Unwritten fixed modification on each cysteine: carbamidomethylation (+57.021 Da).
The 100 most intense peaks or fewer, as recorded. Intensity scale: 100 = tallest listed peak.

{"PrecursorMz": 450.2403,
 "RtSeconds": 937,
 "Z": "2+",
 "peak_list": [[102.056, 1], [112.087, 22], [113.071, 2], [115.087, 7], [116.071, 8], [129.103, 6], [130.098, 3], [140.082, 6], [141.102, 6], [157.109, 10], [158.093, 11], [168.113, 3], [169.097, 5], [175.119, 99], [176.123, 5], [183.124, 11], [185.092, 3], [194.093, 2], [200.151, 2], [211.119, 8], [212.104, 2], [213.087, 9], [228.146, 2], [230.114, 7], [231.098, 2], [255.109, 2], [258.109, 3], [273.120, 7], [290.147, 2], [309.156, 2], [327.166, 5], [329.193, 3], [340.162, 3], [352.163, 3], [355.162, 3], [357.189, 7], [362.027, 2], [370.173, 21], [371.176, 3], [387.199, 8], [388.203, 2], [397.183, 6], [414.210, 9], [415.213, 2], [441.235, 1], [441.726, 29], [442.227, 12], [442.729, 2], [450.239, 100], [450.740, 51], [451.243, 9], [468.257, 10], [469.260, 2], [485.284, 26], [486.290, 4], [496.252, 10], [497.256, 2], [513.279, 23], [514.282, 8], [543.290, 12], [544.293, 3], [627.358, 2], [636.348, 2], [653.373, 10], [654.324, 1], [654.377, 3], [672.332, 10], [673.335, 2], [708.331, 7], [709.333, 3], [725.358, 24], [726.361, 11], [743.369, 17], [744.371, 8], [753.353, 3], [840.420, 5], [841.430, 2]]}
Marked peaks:
mz,ion
175.119,y1+
290.147,y2+
387.199,y3+
543.290,y5+
743.369,y7+
357.189,b3+
414.210,b4+
513.279,b5+
725.358,b7+
157.109,y1-H2O+
158.093,y1-NH3+
273.120,y2-NH3+
370.173,y3-NH3+
468.257,y4-H2O+
340.162,b3-NH3+
397.183,b4-NH3+
496.252,b5-NH3+
708.331,b7-NH3+
329.193,a3+
485.284,a5+
441.235,prec-H2O++
441.726,prec-NH3++
450.239,prec++
185.092,int(PD-CO)
213.087,int(PD)
258.109,int(P(ox)SG)
112.087,immonium R-NH3
176.123,y1+ iso1
371.176,y3-NH3+ iso1
388.203,y3+ iso1
415.213,b4+ iso1
442.227,prec-NH3++ iso1
442.729,prec-NH3++ iso2
450.740,prec++ iso1
451.243,prec++ iso2
469.260,y4-H2O+ iso1
486.290,a5+ iso1
497.256,b5-NH3+ iso1
514.282,b5+ iso1
544.293,y5+ iso1
709.333,b7-NH3+ iso1
726.361,b7+ iso1
744.371,y7+ iso1
Proposed sequence: RP(ox)SGVPDR, medium, 75%
Neutral mass: 898.466 Da

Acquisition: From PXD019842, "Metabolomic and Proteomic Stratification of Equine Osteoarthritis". The sample was taken from Equus caballus. Protein digestion was performed with trypsin. Instrument of acquisition: Q Exactive.